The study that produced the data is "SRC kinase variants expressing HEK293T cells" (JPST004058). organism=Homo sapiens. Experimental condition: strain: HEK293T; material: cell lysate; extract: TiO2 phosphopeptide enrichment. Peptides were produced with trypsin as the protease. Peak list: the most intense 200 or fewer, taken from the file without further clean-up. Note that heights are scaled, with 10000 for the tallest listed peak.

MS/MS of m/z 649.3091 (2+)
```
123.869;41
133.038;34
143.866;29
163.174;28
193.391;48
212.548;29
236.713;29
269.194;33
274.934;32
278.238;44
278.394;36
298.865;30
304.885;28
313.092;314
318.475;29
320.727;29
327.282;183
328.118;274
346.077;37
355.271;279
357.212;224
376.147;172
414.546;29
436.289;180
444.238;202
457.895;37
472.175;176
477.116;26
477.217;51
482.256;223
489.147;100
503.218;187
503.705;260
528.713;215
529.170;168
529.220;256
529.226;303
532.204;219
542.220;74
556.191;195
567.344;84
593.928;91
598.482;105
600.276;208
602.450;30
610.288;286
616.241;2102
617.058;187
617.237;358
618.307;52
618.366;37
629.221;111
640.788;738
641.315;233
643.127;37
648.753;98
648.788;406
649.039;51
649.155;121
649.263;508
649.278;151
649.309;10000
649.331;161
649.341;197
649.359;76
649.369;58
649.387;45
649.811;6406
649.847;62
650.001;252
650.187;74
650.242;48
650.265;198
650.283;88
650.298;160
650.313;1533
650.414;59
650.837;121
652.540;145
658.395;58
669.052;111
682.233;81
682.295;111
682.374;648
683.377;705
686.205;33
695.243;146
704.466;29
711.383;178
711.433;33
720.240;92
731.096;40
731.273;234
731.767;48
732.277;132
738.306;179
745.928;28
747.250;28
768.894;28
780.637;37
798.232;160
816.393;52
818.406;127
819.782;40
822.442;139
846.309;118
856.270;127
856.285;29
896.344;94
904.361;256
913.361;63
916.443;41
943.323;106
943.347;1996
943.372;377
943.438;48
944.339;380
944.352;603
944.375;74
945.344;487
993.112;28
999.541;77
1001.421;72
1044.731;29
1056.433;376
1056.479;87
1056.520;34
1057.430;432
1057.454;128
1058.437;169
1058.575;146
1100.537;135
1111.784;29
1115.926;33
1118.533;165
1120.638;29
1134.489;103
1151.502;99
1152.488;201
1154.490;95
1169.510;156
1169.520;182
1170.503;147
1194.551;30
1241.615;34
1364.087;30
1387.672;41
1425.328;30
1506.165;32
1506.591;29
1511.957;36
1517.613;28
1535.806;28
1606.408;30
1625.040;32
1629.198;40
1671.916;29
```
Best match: KLLPDDPY(+79.97)EK
Probability correct: 99%
Modified residues: phosphorylation on Y8
Mass error: +2.6 ppm
Explained intensity: 45%
Cleavages seen: 7 of 9
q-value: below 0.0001
From protein: Glutathione S-transferase omega-1 (GSTO1, P78417)
Position in protein: 101-110
Taxon: Homo sapiens
Precursor neutral mass: 1296.604 Da
Residues the ladder does not order: P7-E9
Peak assignments:
ion	m/z
a3	327.28
b3	355.27
y7(2+)	472.18
b8-NH3(2+)	503.22
y8(2+)	528.71
y8(2+) 13C	529.22
b5	567.34
y4	616.24
p-NH3(2+)	640.79
p(2+)	649.31
b6	682.37
y5	731.27
y5 13C	732.28
y6	846.31
y7	943.35
y8	1056.43
y8 13C	1057.43
y8 13C2	1058.44
b9-NH3	1134.49
b9	1151.50
y9-NH3	1152.49
y9	1169.51